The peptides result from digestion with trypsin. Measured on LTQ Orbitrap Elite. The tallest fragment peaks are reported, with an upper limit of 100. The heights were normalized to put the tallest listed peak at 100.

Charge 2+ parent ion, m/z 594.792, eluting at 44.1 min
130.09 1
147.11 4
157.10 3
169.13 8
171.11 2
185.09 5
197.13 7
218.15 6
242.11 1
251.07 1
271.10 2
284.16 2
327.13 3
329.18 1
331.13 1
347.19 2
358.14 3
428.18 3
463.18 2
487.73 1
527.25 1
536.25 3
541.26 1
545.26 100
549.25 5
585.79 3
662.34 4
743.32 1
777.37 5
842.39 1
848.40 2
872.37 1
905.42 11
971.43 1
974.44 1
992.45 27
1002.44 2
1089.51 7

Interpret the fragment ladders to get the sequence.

A precursor at m/z 594.792 with charge 2+ means a neutral mass of 1187.569 Da.

y-ion series, C-terminus onward, starting at 19.018 (water plus a proton):
y1 147.11: +128.09 = K
y2 218.15: +71.04 = A
y3 347.19: +129.04 = E
y5 549.25: +202.06 = perhaps A + M, or D + S (order unknown)
y6 662.34: +113.09 = L/I
y7 777.37: +115.03 = D
y8 848.40: +71.03 = A
y9 905.42: +57.02 = G
y10 992.45: +87.03 = S
y11 1089.51: +97.06 = P
MH+ - last y ion: 99.07 = V

Stepping through the b ions from the N-terminus, beginning from a proton (1.007):
b2 197.13: +196.12 = perhaps P + V (order unknown)
b3 284.16: +87.03 = S
b? 527.25: +243.09 = perhaps D + Q, or E + N, or G + W (order unknown)
b? 842.39: +315.14 = perhaps E + W (order unknown)
b? 971.43: +129.04 = E
Gap from the last b ion to MH+ - H2O: 199.14 = perhaps A + K (order unknown)

These steps get as far as VPSGADL[202.06]EAK, leaving the gaps open. Mass does not tell L from I, so L stands for either.

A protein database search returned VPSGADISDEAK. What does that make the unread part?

SD accounts for the 202.06 gap (calc. 202.059).
Whole peptide: calculated 1187.567 Da, measured 1187.569.

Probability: 99%
Peak assignments: 130.09 is y1-NH3, 147.11 is y1, 157.10 is PS-CO internal, 169.13 is a2, 185.09 is PS internal, 197.13 is b2, 218.15 is y2, 242.11 is PSG internal, 284.16 is b3, 329.18 is y3-H2O, 331.13 is SGAD internal, 347.19 is y3, 428.18 is PSGAD internal, 487.73 is y10-H2O 2+, 527.25 is b6, 536.25 is y11-H2O 2+, 541.26 is PSGADI internal, 545.26 is y11 2+, 549.25 is y5, 585.79 is prec-H2O 2+, 662.34 is y6, 777.37 is y7, 842.39 is b9, 848.40 is y8, 905.42 is y9, 971.43 is b10, 974.44 is y10-H2O, 992.45 is y10, 1089.51 is y11